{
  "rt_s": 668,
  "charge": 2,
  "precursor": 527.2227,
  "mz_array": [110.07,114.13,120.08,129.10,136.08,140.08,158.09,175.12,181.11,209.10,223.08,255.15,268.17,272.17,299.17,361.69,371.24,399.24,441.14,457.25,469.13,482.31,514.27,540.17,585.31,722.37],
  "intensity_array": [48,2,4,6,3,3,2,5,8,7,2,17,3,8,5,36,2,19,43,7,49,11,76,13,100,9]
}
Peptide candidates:
1. (pyro)-QC(mmts)AHAGGQPR	near certain
Precursor mass error: +2.7 ppm
Cleavages seen: 6 of 9
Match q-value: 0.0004
Organism: Homo sapiens
Order taken from the database: Q1-A3, G7-Q8
Fragment assignments: Imm-H (110.07), y1-NH3 (158.09), y1 (175.12), internal AH-CO (181.11), internal AH (209.10), y2-NH3 (255.15), y2 (272.17), y7 2+ (361.69), a4 (441.14), y4 (457.25), b4 (469.13), y5 (514.27), b5 (540.17), y6 (585.31), y7 (722.37)

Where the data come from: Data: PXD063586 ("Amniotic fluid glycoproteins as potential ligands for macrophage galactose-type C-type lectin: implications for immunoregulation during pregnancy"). Sample: Homo sapiens. Lectin (MGL, WFL, VVL) pull-down from amniotic fluid; TCEP reduction, MMTS alkylation, trypsin digestion; Evosep One with PepSep C18 column (44 or 88 min gradient); Orbitrap Exploris 480, positive mode, DDA top 40, HCD. Experimental condition: material: amniotic fluid. Enzyme: trypsin. What were the spectra measured on? Orbitrap Exploris 480.